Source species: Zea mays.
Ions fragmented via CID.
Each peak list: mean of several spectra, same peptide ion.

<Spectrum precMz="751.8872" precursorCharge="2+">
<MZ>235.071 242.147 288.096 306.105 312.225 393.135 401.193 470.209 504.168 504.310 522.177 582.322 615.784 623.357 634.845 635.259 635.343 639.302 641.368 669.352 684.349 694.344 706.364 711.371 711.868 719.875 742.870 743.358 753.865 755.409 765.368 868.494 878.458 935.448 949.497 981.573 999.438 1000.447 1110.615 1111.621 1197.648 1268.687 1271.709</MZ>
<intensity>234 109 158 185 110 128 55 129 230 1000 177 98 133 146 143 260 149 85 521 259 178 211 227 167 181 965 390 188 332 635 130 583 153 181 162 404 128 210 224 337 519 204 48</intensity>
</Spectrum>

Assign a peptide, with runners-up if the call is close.
M[+15.9949]SASELLNHPFLK
Reliability: confident

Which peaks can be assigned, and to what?
235.071  b2
288.096  b3-H2O
306.105  b3
393.135  b4
401.193  internal-ASEL
504.168  b5-H2O
504.310  y4
522.177  b5
634.845  y11^2
635.259  b6
635.343  y11^2+i
641.368  y5
669.352  y12-H2O^2
684.349  b7-CH4SO
719.875  parent-CH4SO^2
742.870  parent-H2O^2
743.358  parent-NH3^2
755.409  y6
868.494  y7
935.448  b9-CH4SO
981.573  y8
999.438  b9
1110.615  y9
1197.648  y10
1268.687  y11

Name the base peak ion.
m/z 504.310 is y4: the last 4 residues (PFLK), charge 1+.

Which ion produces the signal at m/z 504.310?
The peak at m/z 504.310 is y4: the last 4 residues (PFLK), charge 1+.